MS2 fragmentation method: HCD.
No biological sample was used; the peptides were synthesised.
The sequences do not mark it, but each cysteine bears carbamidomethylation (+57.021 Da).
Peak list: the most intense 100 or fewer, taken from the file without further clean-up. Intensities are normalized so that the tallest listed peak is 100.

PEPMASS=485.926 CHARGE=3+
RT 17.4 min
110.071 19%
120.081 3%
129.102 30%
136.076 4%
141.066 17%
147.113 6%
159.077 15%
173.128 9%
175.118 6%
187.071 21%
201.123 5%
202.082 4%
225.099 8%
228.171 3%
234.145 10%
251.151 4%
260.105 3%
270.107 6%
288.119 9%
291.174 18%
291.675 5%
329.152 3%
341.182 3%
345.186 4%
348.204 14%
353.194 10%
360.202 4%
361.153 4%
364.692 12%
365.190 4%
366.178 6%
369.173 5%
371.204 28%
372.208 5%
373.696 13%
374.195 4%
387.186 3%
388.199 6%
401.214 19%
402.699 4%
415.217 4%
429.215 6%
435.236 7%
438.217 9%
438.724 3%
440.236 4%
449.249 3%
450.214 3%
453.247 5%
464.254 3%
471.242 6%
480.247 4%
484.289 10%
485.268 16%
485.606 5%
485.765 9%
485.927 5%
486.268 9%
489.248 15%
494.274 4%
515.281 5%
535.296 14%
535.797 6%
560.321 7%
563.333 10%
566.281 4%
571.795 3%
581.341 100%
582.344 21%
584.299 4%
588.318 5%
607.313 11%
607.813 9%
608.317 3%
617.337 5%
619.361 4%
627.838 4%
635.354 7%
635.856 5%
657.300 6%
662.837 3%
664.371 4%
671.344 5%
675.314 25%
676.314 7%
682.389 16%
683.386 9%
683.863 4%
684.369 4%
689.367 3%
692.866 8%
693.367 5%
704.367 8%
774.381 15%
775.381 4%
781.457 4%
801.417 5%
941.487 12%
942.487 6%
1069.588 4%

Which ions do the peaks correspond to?
y1 = 147.113, y2 = 234.145, y3 = 371.204, y4 = 484.289, y5 = 581.341, y5++ = 291.174, y6 = 682.389, y7 = 781.457, y8 = 941.487, y8++ = 471.242, y9 = 1069.588, y9++ = 535.296, y11++ = 635.354, y12++ = 692.866, b2 = 187.071, b3 = 288.119, b4 = 387.186, b5 = 515.281, b6 = 675.314, b7 = 774.381, b8++ = 438.217, y1-H2O = 129.102, y3-H2O = 353.194, y5-H2O = 563.333, y6-H2O = 664.371, y12-H2O++ = 683.863, b3-H2O = 270.107, b4-H2O = 369.173, b6-H2O = 657.300, b6-H2O++ = 329.152, b8-H2O++ = 429.215, a2 = 159.077, p-NH3+++ = 480.247, p+++ = 485.927, int. TV-CO = 173.128, int. TV = 201.123, int. HS = 225.099, int. VK = 228.171, int. LH = 251.151, int. CV = 260.105, int. PLH = 348.204, int. CVT = 361.153, int. VKC = 388.199, int. PLHS = 435.236, int. TPLH = 449.249, int. TVKC = 489.248, H immonium = 110.071, y5++ isotope = 291.675, y3 isotope = 372.208, y9++ isotope = 535.797, y5 isotope = 582.344, y11++ isotope = 635.856, b6 isotope = 676.314, y12-H2O++ isotope = 684.369, y12++ isotope = 693.367, b7 isotope = 775.381, y8 isotope = 942.487

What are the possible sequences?
ADTVKCVTPLHSK (99%)

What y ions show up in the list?
y1, y2, y3, y4, y5, y6, y7, y8, y9, y11 and y12.

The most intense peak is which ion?
You are looking at y5 at m/z 581.341, which corresponds to the last 5 residues (PLHSK), charge 1+.

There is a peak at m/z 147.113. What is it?
Identity of m/z 147.113: y1 - the last residue (K), charge 1+.